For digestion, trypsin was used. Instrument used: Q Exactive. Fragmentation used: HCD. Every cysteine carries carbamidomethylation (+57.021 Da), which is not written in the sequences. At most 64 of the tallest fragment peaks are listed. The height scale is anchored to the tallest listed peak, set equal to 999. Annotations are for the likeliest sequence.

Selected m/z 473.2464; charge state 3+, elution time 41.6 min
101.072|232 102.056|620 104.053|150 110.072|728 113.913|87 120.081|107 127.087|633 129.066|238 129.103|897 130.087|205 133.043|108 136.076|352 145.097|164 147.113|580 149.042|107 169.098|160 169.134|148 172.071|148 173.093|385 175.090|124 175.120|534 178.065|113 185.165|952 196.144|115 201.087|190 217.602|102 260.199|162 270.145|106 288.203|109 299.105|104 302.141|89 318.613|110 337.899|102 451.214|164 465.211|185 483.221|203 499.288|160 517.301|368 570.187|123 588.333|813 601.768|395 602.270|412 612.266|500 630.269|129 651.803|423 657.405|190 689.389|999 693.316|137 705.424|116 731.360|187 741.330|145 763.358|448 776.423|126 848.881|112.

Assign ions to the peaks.
147.113 y1, 260.199 y2, 517.301 y4, 588.333 y5, 689.389 y6, 630.269 b5, 451.214 b8^2, 129.103 y1-H2O, 130.087 y1-NH3, 499.288 y4-H2O, 483.221 b4-H2O, 612.266 b5-H2O, 102.056 a1, 101.072 imm(Q)

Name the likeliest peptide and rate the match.
1. ENKEEVTAEQLK (0.99)